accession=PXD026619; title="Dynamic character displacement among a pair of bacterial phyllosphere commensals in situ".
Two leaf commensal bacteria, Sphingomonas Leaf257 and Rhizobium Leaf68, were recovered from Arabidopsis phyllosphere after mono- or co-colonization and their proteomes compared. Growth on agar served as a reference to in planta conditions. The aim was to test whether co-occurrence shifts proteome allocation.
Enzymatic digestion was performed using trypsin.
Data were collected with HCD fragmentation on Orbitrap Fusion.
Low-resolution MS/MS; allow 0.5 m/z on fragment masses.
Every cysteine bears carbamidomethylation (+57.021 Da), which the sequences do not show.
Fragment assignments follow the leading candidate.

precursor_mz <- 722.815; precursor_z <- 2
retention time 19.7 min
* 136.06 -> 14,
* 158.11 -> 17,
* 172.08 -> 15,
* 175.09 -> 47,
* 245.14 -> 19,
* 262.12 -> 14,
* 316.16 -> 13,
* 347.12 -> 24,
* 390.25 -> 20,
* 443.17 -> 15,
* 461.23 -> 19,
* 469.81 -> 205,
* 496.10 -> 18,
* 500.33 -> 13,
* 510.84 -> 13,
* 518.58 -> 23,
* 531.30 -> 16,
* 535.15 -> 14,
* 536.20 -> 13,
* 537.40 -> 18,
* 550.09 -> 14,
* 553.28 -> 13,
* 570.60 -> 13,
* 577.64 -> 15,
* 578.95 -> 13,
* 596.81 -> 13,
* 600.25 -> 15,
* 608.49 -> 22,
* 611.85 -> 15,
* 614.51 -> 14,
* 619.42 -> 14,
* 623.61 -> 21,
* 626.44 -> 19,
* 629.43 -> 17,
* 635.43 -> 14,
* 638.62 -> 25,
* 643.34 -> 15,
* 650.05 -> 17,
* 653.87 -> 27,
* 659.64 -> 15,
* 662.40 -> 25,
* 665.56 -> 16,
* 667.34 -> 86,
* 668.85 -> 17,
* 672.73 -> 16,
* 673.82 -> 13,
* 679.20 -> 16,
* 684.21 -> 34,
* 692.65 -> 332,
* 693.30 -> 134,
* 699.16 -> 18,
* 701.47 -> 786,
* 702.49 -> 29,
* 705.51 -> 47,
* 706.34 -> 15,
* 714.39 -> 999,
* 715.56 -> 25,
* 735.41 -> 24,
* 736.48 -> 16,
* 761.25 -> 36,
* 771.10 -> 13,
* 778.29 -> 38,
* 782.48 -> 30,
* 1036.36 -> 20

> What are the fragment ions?
175.09  y1
390.25  y4
667.34  y6
782.48  y7
469.81  y8++
778.29  b6
761.25  b6-NH3

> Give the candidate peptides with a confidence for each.
[+43.0058]-QGYDRDNYGASR
Probability correct: 0.90

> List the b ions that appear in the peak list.
b6.

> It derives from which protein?
DUF2171 domain-containing protein (N4G62_07690, A0ABU5LPN5, Sphingomonas sanguinis), residues 75 to 86.